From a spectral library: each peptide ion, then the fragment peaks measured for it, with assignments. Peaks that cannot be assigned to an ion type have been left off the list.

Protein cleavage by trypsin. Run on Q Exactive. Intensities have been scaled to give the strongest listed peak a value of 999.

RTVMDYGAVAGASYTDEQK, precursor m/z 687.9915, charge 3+
101.071 41 Q immonium
129.066 58 int. GA
129.103 124 y1-H2O
130.086 21 y1-NH3
136.076 280 Y immonium
143.118 28 int. AV-CO
147.113 51 y1
171.113 39 int. AV
200.104 17 int. AGA
217.082 57 int. TD
223.108 39 int. SY-CO
228.134 12 int. GAV
251.102 29 int. SY
257.161 48 y2-H2O
258.145 82 y2-NH3
265.119 10 int. YT
275.171 54 y2
386.203 56 y3-H2O
404.214 44 y3
412.192 35 b7++
519.240 84 y4
586.267 27 b5-NH3
603.295 284 b5
620.291 124 y5
766.356 19 b6
783.346 91 y6
823.378 427 b7
852.378 17 y7-H2O
853.358 18 y16++
866.421 366 a8
870.383 143 y7
894.412 999 b8
941.404 18 y8
965.487 135 a9
980.432 24 y9-H2O
993.493 98 b9
998.444 142 y9
1069.470 78 y10
How sure: 0.99